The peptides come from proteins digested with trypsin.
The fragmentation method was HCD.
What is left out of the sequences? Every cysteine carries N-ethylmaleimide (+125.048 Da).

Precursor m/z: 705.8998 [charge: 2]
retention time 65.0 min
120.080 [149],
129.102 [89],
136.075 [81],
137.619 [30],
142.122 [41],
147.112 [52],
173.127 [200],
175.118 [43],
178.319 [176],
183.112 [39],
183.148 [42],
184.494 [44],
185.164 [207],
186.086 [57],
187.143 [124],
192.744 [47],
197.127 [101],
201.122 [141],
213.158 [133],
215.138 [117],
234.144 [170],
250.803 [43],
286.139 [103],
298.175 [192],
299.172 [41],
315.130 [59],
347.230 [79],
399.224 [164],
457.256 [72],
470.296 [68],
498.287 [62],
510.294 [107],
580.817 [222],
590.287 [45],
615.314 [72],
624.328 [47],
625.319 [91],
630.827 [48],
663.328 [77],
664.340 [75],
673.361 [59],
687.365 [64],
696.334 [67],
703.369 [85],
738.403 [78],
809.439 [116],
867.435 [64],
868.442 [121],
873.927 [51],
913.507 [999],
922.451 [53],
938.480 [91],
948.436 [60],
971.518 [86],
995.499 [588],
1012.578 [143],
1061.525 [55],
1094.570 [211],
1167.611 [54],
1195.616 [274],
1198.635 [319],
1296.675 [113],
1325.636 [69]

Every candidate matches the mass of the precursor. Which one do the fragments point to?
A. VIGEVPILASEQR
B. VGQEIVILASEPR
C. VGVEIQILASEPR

A

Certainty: very strong, 99%
Interpreted peaks:
175.118: y1
185.164: a2
213.158: b2
286.139: GEV internal
399.224: b4
457.256: y8++
470.296: a5
498.287: b5
590.287: y5
703.369: y6
913.507: y8
1012.578: y9
1198.635: y11